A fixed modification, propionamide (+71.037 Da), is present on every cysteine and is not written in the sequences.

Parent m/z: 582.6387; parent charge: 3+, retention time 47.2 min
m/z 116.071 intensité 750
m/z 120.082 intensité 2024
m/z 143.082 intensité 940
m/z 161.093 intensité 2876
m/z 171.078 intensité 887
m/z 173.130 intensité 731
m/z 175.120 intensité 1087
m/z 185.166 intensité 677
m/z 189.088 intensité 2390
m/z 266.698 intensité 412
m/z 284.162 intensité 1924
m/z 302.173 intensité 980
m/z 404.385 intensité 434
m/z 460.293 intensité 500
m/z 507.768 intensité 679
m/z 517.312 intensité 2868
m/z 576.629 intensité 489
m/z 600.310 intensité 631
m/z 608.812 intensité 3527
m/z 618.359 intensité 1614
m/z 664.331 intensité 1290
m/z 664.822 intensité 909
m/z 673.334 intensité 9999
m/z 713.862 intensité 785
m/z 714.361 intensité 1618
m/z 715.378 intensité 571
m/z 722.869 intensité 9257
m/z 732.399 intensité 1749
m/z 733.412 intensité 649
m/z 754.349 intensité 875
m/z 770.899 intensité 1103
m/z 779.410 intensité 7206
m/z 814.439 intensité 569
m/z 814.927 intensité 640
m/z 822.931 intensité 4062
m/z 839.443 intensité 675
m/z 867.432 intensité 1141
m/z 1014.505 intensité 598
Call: TSLVEAMLFNTGAITR + a sodium ion in place of a proton (+21.982 Da) (site open) [good]
Ions assigned: immonium F (120.082); a2 (161.093); b2-H2O (171.078); y1 (175.120); b2 (189.088); b3-H2O (284.162); b3 (302.173); y4 (460.293); y5 (517.312); precursor-H2O+++ (576.629); y6 (618.359); y12-H2O++ (664.331); y12-NH3++ (664.822); y12++ (673.334); y13-H2O++ (713.862); y13-NH3++ (714.361); y7-NH3 (715.378); y13++ (722.869); y7 (732.399); b7 (754.349); y14-NH3++ (770.899); y14++ (779.410); y15++ (822.931); b8 (867.432); b9 (1014.505)

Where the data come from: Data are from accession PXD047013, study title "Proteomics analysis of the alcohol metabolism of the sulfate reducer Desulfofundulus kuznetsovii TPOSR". Material from Desulfofundulus sp. TPOSR was analysed. The sample: strain: TPOSR (DSM 110707); genome: GCF_011393055.1; material: cells; treatment: lactate (20 mM) as electron donor; time: mid-exponential phase. Protease: trypsin. These are HCD spectra acquired on Orbitrap Exploris 480.